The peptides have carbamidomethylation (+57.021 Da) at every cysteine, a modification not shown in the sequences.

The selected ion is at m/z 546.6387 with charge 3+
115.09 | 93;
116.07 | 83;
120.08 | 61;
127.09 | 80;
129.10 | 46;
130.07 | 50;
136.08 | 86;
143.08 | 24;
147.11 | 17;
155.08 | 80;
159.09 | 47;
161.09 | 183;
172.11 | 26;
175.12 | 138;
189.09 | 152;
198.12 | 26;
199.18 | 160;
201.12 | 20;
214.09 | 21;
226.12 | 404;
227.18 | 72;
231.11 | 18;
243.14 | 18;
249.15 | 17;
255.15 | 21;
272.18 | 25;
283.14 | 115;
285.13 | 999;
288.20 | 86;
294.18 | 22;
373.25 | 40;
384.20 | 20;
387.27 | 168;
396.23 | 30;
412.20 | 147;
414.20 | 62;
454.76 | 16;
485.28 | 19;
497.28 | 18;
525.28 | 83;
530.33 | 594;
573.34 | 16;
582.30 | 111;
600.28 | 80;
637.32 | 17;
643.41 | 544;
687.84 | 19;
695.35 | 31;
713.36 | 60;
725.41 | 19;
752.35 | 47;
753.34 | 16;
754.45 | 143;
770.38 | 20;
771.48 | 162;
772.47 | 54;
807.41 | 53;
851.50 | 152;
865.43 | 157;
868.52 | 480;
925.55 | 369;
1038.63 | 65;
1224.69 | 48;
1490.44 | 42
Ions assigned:
* 175.12 = y1 +R
* 288.20 = y2 +I
* 387.27 = y3 +V
* 530.33 = y4 +E(me)
* 643.41 = y5 +I
* 771.48 = y6 +Q
* 868.52 = y7 +P
* 925.55 = y8 +G
* 1038.63 = y9 +L
* 1224.69 = y10 +W
* 725.41 = y12++ +PQ
* 189.09 = b2 +TS
* 414.20 = b4 +PQ
* 600.28 = b5 +W
* 713.36 = b6 +L
* 770.38 = b7 +G
* 754.45 = y6-NH3
* 851.50 = y7-NH3
* 454.76 = y8-NH3++
* 695.35 = b6-H2O
* 161.09 = a2
* 127.09 = int. GP-CO
* 155.08 = int. GP
* 198.12 = int. PQ-CO
* 226.12 = int. PQ
* 283.14 = int. GPQ
* 412.20 = int. PQW
* 525.28 = int. PQWL
* 582.30 = int. PQWLG
* 159.09 = Imm-W
Suggested sequence: TSPQWLGPQIE(me)VIR - 90%
PTMs: methylation on E11
Calculated mass: 1636.8937 Da
Error: +0.4 ppm
Explained intensity: 66%
Cleavages seen: 11 of 13
Residues the ladder does not order: T1-S2, P3-Q4

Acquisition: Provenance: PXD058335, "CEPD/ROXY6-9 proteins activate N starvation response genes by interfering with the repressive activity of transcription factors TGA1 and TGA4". The origin of the sample is Arabidopsis thaliana. The sample: strain: Col-0; material: root; treatment: biotin 150 µM, 1 h; extract: streptavidin pull-down of biotinylated proteins. Digestion protease: trypsin. MS/MS acquired on Q Exactive HF. Fragments with a clear isotope pattern were recalculated as singly charged ions.